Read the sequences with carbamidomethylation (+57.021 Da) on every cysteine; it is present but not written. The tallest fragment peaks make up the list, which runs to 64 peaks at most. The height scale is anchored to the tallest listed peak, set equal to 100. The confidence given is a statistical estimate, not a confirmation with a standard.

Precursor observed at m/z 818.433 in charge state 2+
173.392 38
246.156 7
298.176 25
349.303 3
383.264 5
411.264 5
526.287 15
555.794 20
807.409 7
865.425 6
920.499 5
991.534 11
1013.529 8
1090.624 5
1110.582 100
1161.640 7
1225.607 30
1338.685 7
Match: SPLIDPPEELIADAR
Posterior probability: 90%
PTMs: none
Elemental formula: C72H118N18O25
Calculated mass: 1634.8516 Da
Share of listed intensity explained: 73%
Cleavages seen: 5 of 14
From protein: 4-hydroxy-tetrahydrodipicolinate synthase (dapA1, A0A0D8FWS0)
Protein positions: 272-286
Protein's organism: Ferrimicrobium acidiphilum
Neutral mass: 1634.851 Da
Order not fixed by the main ion series: S1-L3, P7-D13, A14-R15
Annotation: 246.156 is y2, 298.176 is b3, 383.264 is a4, 411.264 is b4, 526.287 is b5, 555.794 is y10(2+), 1013.529 is y9, 1110.582 is y10, 1225.607 is y11, 1338.685 is y12
Apparently also in the isolation window: GAFAQAVALYVANGQR (2+, m/z 818.43): 807.409 is y7, 920.499 is y8, 991.534 is y9, 1161.640 is y11

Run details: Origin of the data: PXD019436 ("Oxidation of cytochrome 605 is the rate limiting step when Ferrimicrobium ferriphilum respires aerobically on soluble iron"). Species sampled: Ferrimicrobium acidiphilum DSM 19497. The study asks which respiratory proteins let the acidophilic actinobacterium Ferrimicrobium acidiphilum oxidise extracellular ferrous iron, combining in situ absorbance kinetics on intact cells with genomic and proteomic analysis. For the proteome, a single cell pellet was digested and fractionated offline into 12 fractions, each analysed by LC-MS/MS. Experimental condition: run type: fraction series; strain: DSM 19497; material: cells; fraction: basic reverse phase fraction 06. Cleavage enzyme: trypsin. Acquired on Orbitrap Fusion with HCD.